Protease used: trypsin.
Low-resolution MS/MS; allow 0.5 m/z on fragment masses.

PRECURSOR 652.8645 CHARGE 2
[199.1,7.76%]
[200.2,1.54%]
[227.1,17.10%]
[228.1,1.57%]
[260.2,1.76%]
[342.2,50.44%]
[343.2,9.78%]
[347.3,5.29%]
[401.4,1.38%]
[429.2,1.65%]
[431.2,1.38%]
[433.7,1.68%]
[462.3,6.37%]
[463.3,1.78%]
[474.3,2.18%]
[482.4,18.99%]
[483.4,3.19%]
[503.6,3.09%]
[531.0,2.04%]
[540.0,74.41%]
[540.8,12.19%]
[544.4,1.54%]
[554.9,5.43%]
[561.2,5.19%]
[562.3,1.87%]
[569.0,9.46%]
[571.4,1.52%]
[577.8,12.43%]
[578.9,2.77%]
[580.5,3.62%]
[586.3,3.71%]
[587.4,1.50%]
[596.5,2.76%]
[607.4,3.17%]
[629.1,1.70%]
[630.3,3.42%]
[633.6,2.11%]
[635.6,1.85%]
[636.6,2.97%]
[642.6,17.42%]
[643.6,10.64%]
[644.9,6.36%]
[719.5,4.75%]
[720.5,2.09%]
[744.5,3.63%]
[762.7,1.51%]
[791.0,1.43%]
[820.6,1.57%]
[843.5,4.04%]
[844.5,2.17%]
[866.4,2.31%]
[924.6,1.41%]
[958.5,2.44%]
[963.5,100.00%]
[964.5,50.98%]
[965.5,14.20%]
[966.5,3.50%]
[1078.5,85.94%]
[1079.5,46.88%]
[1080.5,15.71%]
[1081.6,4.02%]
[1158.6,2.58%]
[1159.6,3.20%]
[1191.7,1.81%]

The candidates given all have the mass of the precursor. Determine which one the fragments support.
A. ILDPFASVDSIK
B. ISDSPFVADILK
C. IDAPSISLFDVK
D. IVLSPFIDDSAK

A fits best. For the b and y ions, the match counts are 20 for A, 4 for B, 4 for C and 3 for D.

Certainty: 0.90
Peak identities: 199.1: a(2)+, 227.1: b(2)+, 260.2: y(2)+, 342.2: b(3)+, 347.3: y(3)+, 462.3: y(4)+, 463.3: y(4)+ isotope, 482.4: y(9)++, 540.0: y(10)++, 561.2: y(5)+, 562.3: y(5)+ isotope, 586.3: b(5)+, 587.4: b(5)+ isotope, 596.5: y(11)++, 630.3: y(6)-H2O+, 719.5: y(7)+, 720.5: y(7)+ isotope, 744.5: b(7)+, 843.5: b(8)+, 844.5: b(8)+ isotope, 866.4: y(8)+, 958.5: b(9)+, 963.5: y(9)+, 964.5: y(9)+ isotope, 1078.5: y(10)+, 1079.5: y(10)+ isotope, 1158.6: b(11)+